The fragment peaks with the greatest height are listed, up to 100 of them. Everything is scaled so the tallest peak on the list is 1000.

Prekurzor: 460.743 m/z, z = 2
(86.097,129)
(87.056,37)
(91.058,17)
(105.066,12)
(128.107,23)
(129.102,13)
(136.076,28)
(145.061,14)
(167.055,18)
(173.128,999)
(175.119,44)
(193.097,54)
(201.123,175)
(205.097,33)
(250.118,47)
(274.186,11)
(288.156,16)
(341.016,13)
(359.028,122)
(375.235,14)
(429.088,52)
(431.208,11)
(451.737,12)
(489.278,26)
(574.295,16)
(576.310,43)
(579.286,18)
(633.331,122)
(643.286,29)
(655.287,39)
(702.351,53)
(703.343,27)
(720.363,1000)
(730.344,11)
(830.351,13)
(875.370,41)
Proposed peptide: SISGSNTVR
Confidence: 0.99
Mods: none | Elemental formula: C36H65N13O15 | Theoretical neutral mass: 919.4723 Da | Share of listed intensity explained: 82% | Backbone bonds with an ion: 7 of 8 | Protein match: Peptidase family M1 (SAMN05444388_110119, A0A1M5SSK7) | Species: Flavobacterium johnsoniae | Observed mass: 919.471 Da | Stretches of unproven order: S1-I2
Peak identities:
mz,ion
175.119,y1
274.186,y2
375.235,y3
489.278,y4
576.310,y5
633.331,y6
720.363,y7
201.123,b2
288.156,b3
702.351,y7-H2O
703.343,y7-NH3
173.128,a2
451.737,parent-H2O^2
145.061,internal SG
86.097,imm. L/I
87.056,imm. N

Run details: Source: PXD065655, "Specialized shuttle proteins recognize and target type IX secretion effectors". Sampled organism(s): Flavobacterium johnsoniae. The sample: strain: CJ1827 (streptomycin-resistant derivative of ATCC 17061); material: cell lysate; medium: Casitone Yeast Extract (CYE); extract: anti-GFP co-immunoprecipitation after DSSO cross-linking. Digested with trypsin. For these measurements the instrument was Q Exactive Plus. Peaks come from MaxQuant's processed lists, in which most multiply charged fragments are given as 1+.